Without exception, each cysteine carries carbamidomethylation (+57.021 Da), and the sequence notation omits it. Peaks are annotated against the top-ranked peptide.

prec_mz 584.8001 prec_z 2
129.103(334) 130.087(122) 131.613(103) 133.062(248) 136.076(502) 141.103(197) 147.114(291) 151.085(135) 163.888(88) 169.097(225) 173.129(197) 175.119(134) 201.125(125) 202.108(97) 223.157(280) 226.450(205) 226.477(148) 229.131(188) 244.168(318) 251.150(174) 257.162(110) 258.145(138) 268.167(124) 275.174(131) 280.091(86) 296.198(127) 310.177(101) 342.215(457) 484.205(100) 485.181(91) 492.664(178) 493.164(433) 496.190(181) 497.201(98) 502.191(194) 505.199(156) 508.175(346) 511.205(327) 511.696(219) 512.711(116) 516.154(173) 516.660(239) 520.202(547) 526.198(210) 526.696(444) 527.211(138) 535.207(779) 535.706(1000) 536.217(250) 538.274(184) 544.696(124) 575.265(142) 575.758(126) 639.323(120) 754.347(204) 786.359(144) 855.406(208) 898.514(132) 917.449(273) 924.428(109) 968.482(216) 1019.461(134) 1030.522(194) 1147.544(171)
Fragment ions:
| m/z | ion |
|---|---|
| 175.119 | y1+ |
| 538.274 | y4+ |
| 639.323 | y5+ |
| 754.347 | y6+ |
| 855.406 | y7+ |
| 968.482 | y8+ |
| 201.125 | b2+ |
| 296.198 | b3-H2O+ |
| 173.129 | a2+ |
Putative peptide: VTLTDTPEHR
Conf.: 90%
Modified residues: none; Chemical formula: C49H81N15O18; Calculated monoisotopic mass: 1167.5884 Da; Bonds covered: 6 of 9; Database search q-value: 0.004; Precursor neutral mass: 1167.586 Da

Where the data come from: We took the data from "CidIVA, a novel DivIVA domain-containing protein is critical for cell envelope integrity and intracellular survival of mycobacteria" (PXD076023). The study examines the function of DivIVA-domain proteins of Mycobacterium smegmatis, here the interaction partners of Msm5083 in lipid biogenesis. Anti-FLAG immunoprecipitates from a strain expressing 3XFLAG-tagged Msm5083 and from a control strain carrying the empty 3XFLAG vector, both grown 12 h, were compared in four biological replicates each. Recorded for this sample: organism: Mycobacterium smegmatis; material: cell lysate immunoprecipitate; treatment: anti-FLAG pull-down; time: 12 h growth. Proteins were proteolysed with trypsin. These are HCD spectra acquired on orbitrap.